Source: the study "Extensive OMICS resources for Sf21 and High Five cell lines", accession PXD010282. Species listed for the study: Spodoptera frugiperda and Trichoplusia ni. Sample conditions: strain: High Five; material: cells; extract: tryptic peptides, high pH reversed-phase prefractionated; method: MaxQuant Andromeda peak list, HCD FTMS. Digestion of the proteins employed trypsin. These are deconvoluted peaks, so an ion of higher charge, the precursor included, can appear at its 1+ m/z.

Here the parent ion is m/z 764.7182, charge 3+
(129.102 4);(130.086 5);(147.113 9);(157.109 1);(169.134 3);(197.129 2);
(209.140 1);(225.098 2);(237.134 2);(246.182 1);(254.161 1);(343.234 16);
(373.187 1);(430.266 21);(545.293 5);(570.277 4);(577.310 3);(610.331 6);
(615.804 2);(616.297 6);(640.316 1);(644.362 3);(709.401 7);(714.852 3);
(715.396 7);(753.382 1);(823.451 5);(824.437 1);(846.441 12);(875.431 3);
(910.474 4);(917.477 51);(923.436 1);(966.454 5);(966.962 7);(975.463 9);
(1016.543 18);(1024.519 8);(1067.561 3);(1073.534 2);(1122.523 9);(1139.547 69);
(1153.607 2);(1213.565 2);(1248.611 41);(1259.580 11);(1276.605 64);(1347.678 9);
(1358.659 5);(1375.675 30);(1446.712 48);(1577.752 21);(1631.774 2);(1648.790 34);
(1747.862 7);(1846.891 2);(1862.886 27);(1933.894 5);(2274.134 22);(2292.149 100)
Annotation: y1 +K (147.113) | y2 +V (246.182) | y3 +P (343.234) | y4 +S (430.266) | y5 +D (545.293) | y6 +V (644.362) | y7 +A (715.396) | y8 +M (846.441) | y9 +A (917.477) | y10 +V (1016.543) | y11 +H (1153.607) | y11^2 (577.310) | b2 +RP (254.161) | b5 +LNE (610.331) | b6 +V (709.401) | b7 +N (823.451) | b8 +S (910.474) | b9 +N (1024.519) | b10 +D (1139.547) | b10^2 (570.277) | b11 +H (1276.605) | b12 +V (1375.675) | b13 +A (1446.712) | b14 +M (1577.752) | b15 +A (1648.790) | b16 +V (1747.862) | b17 +D (1862.886) | b18^2 +S (975.463) | y1-18 (129.102) | y1-17 (130.086) | b2-17 (237.134) | b10-17 (1122.523) | b11-17 (1259.580) | b12-17 (1358.659) | b13-18^2 (714.852) | b15-17 (1631.774) | b17-17^2 (923.436) | b18-18^2 (966.454) | a11 (1248.611) | a12 (1347.678) | prec (2292.149) | internal PV-28 (169.134) | internal PV (197.129) | b18-18^2 isotope (966.962)
Assignment: RPLNEVNSNDHVAMAVDSPVK
Conf.: almost certain
Molecular formula: C96H158N30O33S
Precursor mass error: -0.0 ppm
Matched intensity: 92%
Backbone bonds with an ion: 17 of 20
Protein: polo kinase (LOC113492842, A0A7E5VDF3)
Position in protein: 308-328
Neutral mass: 2291.133 Da
Stretches of unproven order: R1-P2, L3-E5